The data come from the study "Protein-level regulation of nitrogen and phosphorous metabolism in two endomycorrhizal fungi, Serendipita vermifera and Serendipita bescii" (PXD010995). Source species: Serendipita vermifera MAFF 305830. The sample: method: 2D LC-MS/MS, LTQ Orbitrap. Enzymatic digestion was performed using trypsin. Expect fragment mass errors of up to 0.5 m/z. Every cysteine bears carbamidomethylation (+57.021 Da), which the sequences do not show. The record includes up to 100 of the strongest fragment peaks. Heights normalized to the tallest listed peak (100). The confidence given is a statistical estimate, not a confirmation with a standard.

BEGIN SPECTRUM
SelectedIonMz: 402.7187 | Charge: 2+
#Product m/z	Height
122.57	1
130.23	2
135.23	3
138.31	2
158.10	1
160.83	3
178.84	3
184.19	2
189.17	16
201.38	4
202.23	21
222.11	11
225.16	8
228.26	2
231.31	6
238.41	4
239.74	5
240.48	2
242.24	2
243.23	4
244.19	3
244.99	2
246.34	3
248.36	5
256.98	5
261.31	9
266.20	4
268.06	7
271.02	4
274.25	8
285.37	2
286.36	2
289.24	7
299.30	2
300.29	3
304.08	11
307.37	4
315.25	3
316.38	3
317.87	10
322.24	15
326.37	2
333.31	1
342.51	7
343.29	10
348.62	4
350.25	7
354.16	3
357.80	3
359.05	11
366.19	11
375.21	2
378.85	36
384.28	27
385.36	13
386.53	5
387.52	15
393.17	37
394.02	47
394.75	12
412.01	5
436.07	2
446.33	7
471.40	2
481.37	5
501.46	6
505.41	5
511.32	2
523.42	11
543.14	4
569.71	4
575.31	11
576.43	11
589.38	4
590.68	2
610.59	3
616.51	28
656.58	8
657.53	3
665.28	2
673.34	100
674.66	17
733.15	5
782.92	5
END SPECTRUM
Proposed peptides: {"MGDAAIVK": "probable, 95%"}
Chemical formula: C34H61N9O11S
Intensity explained: 31%
Bonds covered: 5 of 7
Species: Serendipita vermifera
Marked peaks:
b2 189.17
b3 304.08
y3 359.05
b4 375.21
precursor-18^2 394.02
y5 501.46
y6 616.51
y7 673.34